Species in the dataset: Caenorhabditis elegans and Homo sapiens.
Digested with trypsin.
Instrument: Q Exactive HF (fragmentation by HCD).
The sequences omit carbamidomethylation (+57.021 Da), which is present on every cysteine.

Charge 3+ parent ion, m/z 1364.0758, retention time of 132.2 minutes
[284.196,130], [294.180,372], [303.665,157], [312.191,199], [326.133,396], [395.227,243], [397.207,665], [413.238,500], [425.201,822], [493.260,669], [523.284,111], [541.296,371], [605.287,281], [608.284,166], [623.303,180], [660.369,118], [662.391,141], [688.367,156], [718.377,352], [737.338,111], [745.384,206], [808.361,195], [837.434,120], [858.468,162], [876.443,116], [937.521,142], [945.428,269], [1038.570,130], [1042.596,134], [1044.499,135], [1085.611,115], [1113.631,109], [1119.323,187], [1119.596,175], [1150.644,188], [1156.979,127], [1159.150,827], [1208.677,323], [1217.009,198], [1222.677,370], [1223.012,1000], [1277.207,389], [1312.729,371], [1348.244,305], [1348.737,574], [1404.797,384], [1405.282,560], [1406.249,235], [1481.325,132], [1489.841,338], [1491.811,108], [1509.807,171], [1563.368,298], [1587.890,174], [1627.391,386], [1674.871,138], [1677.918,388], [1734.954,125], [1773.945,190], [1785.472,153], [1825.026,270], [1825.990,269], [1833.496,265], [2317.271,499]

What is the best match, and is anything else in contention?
{"[Gln->pyro-Glu]-QVDVPTLTGAFGILAAHVPTLQVLRPGLVVVHAEDGTTSK": "99%"}

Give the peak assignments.
284.196: GIL internal
294.180: PTL-H2O internal
312.191: PTL internal
326.133: b3
397.207: a4
413.238: PTLT internal
425.201: b4
493.260: y5
541.296: PTLTGA internal
605.287: b6-H2O
608.284: y6
623.303: b6
718.377: b7-H2O
737.338: y7
808.361: y8
837.434: b8
876.443: b9-H2O
945.428: y9
1044.499: y10
1150.644: y22-NH3++
1159.150: y22++
1208.677: y23++
1277.207: y24++
1312.729: y25++
1348.244: y26++
1348.737: y26++ 13C
1404.797: y27++
1481.325: y29-NH3++
1489.841: y29++
1509.807: y15
1563.368: y30++
1627.391: y32++
1674.871: b17
1677.918: y33++
1773.945: b18
1825.026: y36-NH3++
1833.496: y36++
2317.271: y22

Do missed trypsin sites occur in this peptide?
No missed cleavages.

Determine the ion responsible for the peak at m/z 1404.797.
m/z: 1404.797 | Ion: y27++ | Description: the last 27 residues (LAAHVPTLQVLRPGLVVVHAEDGTTSK), charge 2+

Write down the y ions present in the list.
y5, y6, y7, y8, y9, y10, y15, y22, y23, y24, y25, y26, y27, y29, y30, y32, y33 and y36.

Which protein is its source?
ATP synthase F(1) complex subunit delta, mitochondrial (ATP5F1D, P30049, Homo sapiens), residues 57 to 96.